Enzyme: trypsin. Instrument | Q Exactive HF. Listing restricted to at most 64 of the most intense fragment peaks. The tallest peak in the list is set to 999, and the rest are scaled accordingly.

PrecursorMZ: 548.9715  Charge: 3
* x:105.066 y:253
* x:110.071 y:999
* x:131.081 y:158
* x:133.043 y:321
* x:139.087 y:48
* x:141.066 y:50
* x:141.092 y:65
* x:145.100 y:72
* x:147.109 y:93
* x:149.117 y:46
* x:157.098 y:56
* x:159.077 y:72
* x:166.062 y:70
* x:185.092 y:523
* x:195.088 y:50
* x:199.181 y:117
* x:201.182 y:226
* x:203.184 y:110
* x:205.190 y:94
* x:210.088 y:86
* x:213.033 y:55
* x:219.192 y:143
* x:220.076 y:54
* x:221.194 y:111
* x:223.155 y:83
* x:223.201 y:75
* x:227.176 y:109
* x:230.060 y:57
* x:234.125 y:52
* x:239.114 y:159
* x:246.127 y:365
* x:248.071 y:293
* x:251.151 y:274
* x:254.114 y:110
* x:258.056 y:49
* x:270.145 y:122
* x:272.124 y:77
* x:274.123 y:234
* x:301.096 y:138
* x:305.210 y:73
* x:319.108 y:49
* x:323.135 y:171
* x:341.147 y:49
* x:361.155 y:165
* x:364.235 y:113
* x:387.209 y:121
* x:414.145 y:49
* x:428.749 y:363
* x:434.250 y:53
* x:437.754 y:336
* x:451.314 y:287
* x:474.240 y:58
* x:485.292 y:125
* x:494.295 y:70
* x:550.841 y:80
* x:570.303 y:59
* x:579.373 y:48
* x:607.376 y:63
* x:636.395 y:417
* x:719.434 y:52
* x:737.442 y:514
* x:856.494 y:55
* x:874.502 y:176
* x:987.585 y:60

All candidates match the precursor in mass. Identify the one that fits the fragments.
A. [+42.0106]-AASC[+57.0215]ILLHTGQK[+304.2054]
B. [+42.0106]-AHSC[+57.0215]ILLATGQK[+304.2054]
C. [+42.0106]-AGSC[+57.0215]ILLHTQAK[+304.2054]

A. b and y ions matched: 12 for A, 4 for B and 1 for C.

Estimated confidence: 99%
Assignments:
  110.07 imm(H)
  131.08 internal AS-CO
  133.04 imm(C(cam))
  141.07 internal AS-H2O
  157.10 a2
  159.08 internal AS
  185.09 b2
  199.18 internal IL-CO
  220.08 internal SC[+57.0215]-CO
  223.16 internal LH-CO
  227.18 internal IL
  230.06 internal SC[+57.0215]-H2O
  239.11 internal HT
  246.13 internal C[+57.0215]I-CO
  248.07 internal SC[+57.0215]
  251.15 internal LH
  254.11 b3-H2O
  272.12 b3
  274.12 internal C[+57.0215]I
  301.10 internal ASC[+57.0215]-H2O
  305.21 tag ion
  319.11 internal ASC[+57.0215]
  361.16 internal SC[+57.0215]I
  364.24 internal LLH
  414.15 b4-H2O
  428.75 y5-H2O++
  437.75 y5++
  451.31 y1
  485.29 y6-H2O++
  494.30 y6++
  550.84 y7++
  579.37 y2
  607.38 y8++
  636.40 y3
  719.43 y4-H2O
  737.44 y4
  856.49 y5-H2O
  874.50 y5
  987.59 y6